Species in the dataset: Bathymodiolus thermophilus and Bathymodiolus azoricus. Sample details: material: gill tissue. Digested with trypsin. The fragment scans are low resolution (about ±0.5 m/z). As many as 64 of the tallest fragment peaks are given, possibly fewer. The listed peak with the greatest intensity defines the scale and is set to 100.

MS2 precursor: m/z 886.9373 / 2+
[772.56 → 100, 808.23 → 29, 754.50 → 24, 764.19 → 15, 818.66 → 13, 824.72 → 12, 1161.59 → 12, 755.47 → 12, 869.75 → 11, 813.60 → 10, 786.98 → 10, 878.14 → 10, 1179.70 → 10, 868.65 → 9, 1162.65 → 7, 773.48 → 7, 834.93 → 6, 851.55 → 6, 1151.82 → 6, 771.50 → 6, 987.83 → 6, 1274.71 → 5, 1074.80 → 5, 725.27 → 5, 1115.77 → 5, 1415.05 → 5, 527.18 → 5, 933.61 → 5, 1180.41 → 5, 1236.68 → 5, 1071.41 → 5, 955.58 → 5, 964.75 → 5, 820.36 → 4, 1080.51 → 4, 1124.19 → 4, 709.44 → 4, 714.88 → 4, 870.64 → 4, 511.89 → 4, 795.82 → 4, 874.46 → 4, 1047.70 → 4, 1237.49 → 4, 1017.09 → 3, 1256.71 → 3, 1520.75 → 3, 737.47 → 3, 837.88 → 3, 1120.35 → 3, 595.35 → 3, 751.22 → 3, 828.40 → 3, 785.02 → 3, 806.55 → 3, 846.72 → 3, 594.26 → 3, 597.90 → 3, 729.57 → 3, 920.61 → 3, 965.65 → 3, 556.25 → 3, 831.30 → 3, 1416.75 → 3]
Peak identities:
ion	m/z
b7-H2O	594.26
b8-H2O	709.44
y15++	772.56
y16++	808.23
a9	813.60
y8	818.66
prec-H2O++	878.14
b10	955.58
y11	1161.59
y11 iso1	1162.65
y12-H2O	1256.71
y12	1274.71
ID: ASAPATLDNNPDTSALSK
Confidence: probable
Modifications: none; Formula: C73H121N21O30; Calculated mass: 1771.8588 Da; Bonds covered: 5 of 17